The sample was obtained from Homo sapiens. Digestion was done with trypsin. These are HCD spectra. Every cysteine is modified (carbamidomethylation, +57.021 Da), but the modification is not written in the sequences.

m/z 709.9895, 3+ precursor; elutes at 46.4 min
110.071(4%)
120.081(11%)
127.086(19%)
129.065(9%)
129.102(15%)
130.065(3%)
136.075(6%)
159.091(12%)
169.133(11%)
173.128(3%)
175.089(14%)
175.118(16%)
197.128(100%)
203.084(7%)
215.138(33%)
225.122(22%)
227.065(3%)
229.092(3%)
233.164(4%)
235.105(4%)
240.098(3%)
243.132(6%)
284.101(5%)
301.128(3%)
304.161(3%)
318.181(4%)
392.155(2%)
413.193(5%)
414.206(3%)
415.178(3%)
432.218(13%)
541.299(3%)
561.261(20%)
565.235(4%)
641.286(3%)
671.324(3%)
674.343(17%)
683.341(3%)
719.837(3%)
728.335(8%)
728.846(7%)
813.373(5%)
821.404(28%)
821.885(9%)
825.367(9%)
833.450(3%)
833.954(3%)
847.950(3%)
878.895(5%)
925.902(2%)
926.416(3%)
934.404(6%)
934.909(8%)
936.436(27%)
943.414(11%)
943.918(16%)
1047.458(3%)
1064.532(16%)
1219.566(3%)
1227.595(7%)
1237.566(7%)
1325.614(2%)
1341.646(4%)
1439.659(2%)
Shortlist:
1) [+42.0106]-SIEDWNNYKDFLEQER (very strong, 99%)
Monoisotopic mass: 2126.9545 Da; Error: -3.7 ppm; Bond coverage: 12 of 15; From protein: HLA class II histocompatibility antigen, DQ beta 2 chain (HLA-DQB2, P05538); Protein's organism: Homo sapiens
Fragment assignments: {"175.12": "y_1", "304.16": "y_2", "432.22": "y_3", "561.26": "y_4", "674.34": "y_5", "821.40": "y_6", "936.44": "y_7", "1064.53": "y_8", "1227.60": "y_9", "1341.65": "y_10", "671.32": "y_10^2", "878.90": "y_13^2", "943.41": "y_14^2", "243.13": "b_2", "414.21": "y_3-18", "719.84": "y_11-17^2", "934.40": "y_14-18^2", "934.91": "y_14-17^2", "225.12": "b_2-18", "215.14": "a_2", "229.09": "internal NN", "301.13": "internal WN", "392.16": "internal NNY", "120.08": "immonium F", "136.08": "immonium Y", "159.09": "immonium W", "943.92": "y_14^2 M+1"}